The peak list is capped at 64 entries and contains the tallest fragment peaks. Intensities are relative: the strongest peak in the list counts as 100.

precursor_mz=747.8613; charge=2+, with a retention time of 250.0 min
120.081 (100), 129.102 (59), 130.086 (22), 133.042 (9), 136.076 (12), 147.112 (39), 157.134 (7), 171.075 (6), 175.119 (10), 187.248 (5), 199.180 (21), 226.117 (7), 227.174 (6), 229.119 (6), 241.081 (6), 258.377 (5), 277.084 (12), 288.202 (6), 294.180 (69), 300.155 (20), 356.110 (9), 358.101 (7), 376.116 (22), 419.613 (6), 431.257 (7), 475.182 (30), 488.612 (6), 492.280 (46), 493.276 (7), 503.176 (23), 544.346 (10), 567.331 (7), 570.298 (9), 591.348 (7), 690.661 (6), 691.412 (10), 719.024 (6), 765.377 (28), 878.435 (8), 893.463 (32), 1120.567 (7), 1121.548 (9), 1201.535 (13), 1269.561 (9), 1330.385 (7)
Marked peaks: y1 = 147.112, y2 = 294.180, y6 = 765.377, y7 = 893.463, b2 = 241.081, b3 = 356.110, b4 = 503.176, b10 = 1201.535, y1-18 = 129.102, y1-17 = 130.086, a4 = 475.182, imm(F) = 120.081
Proposed sequence: (pyro)-QEDFVKLENDFK
Conf.: 99%
Alternative assignments: none found
Mass error: +2.8 ppm; Backbone bonds with an ion: 7 of 11; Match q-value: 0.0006; Order taken from the database: Q1-E2, L7-D10

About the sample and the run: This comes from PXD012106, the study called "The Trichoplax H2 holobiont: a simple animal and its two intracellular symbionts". Source organism: Trichoplax sp. H2. Conditions of this sample: material: whole animals. The proteins had been digested by trypsin. Peptides were fragmented with HCD and the spectra were recorded on Q Exactive.